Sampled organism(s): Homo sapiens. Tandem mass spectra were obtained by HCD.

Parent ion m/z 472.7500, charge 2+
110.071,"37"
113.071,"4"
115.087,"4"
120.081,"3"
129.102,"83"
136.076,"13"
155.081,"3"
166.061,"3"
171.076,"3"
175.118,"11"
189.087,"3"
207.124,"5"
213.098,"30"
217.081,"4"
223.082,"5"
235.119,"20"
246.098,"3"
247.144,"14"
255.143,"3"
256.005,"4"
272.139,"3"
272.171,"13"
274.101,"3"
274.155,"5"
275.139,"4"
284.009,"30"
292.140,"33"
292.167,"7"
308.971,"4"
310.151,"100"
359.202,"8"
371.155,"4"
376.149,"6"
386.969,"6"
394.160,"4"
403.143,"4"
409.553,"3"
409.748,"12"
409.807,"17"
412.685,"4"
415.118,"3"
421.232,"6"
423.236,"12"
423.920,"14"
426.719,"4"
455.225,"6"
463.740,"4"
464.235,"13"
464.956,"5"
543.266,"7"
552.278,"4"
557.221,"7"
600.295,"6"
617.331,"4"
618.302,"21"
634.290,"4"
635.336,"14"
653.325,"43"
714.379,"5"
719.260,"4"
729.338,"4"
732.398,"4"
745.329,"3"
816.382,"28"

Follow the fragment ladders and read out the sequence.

The precursor at m/z 472.7500 with charge 2+ has a neutral mass of 943.485 Da.

y series, read from the C-terminus, beginning at water plus a proton (19.018):
y2 213.098: +194.080 = a gap that may be G + H (this step gives no order)
y3 310.151: +97.053 = P
y4 423.236: +113.085 = L/I
y5 552.278: +129.042 = E
y6 653.325: +101.047 = T
y7 816.382: +163.057 = Y
Subtracting the last y ion from MH+: 128.11 = K

Reading from the N-terminal end, the b series starts at a proton (1.007):
b2 292.167: +291.160 = a gap that may be K + Y (this step gives no order)
b(n) 635.336: +343.169 = an unread stretch
b(n) 732.398: +97.062 = P
MH+ less water exceeds the last b ion by 194.08, corresponding to a gap that may be G + H (this step gives no order)

The steps fix KYTELP(194.080 Da), where a mass stands for residues that they leave open. Each L may be isoleucine.

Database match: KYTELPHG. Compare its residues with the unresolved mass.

194.080: HG, 194.080 by calculation
Peptide mass: 943.476 Da (calculated).

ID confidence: fairly confident
Annotation: 213.098 [y2 +HG] | 310.151 [y3 +P] | 423.236 [y4 +L] | 552.278 [y5 +E] | 653.325 [y6 +T] | 816.382 [y7 +Y] | 292.167 [b2 +KY] | 635.336 [b5 +TEL] | 732.398 [b6 +P] | 292.140 [y3-H2O] | 274.155 [b2-H2O] | 275.139 [b2-NH3] | 617.331 [b5-H2O] | 714.379 [b6-H2O] | 426.719 [b7-NH3++] | 463.740 [precursor-H2O++] | 464.235 [precursor-NH3++] | 207.124 [internal PH-CO] | 235.119 [internal PH] | 376.149 [internal YTE-H2O] | 394.160 [internal YTE] | 110.071 [immonium H] | 136.076 [immonium Y]